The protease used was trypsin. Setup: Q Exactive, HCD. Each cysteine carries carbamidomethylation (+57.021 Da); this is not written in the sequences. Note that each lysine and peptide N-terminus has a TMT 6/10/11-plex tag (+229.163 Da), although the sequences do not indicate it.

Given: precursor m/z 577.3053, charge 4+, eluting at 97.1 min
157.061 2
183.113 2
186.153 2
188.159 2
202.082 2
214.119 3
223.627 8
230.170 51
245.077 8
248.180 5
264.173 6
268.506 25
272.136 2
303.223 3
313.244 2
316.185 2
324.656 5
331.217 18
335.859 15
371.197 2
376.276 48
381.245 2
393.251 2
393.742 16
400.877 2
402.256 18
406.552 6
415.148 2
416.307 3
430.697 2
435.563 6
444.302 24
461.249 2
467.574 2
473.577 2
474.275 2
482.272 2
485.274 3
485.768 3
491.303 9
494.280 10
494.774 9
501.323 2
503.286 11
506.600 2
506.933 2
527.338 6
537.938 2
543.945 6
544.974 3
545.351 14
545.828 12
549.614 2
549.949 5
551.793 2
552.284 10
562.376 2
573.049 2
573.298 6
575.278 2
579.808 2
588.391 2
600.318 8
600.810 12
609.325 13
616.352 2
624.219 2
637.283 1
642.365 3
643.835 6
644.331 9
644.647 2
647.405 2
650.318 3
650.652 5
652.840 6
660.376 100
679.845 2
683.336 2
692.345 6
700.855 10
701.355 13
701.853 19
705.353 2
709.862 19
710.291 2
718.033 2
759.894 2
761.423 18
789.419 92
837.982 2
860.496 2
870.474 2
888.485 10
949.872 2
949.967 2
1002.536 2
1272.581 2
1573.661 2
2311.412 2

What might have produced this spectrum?
1) TLTDEVNSPDSDRRDK [0.99]

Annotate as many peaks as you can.
660.376 is b4 | 789.419 is b5 | 230.170 is cleaved tag | 376.276 is y1 | 268.506 is y4 3+ | 444.302 is b2 | 709.862 is y10 2+ | 701.853 is y10-NH3 2+ iso1 | 402.256 is y4 2+ | 761.423 is a5 | 331.217 is b1 | 393.742 is y4-NH3 2+ | 335.859 is y6 3+ | 545.351 is b3 | 701.355 is y10-NH3 2+ | 609.325 is y8 2+ | 600.810 is y8-NH3 2+ | 503.286 is y6 2+ | 700.855 is y10-H2O 2+ | 888.485 is b6 | 552.284 is y7-NH3 2+ | 494.280 is y6-H2O 2+ | 644.331 is y9-NH3 2+ | 491.303 is y2 | 494.774 is y6-NH3 2+ | 600.318 is y8-H2O 2+ | 245.077 is int. DE | 527.338 is b3-H2O | 406.552 is y8 3+ | 643.835 is y9-H2O 2+ | 435.563 is y9 3+ | 652.840 is y9 2+ | 549.949 is y12 3+ iso1 | 214.119 is int. VN | 303.223 is a1 | 642.365 is b4-H2O | 416.307 is a2 | 473.577 is y10 3+ | 551.793 is y7-H2O 2+ | 549.614 is y12 3+ | 860.496 is a6 | 506.933 is y11 3+ iso1 | 1002.536 is b7 | 393.251 is y4-H2O 2+ | 870.474 is b6-H2O | 573.049 is precursor-NH3 4+ | 202.082 is int. NS | 506.600 is y11 3+ | 415.148 is int. PDSD | 474.275 is y2-NH3 | 647.405 is y3 | 272.136 is int. DR

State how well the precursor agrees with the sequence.
m/z calculated: 577.3052. Resulting error: +0.2 ppm.

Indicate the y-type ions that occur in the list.
y1, y2, y3, y4, y6, y8, y9, y10, y11 and y12.

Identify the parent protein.
SWI/SNF complex subunit SMARCC2 (SMARCC2, Q8TAQ2), residues 276 to 291.

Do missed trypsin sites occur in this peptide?
2 altogether: after R13 and R14.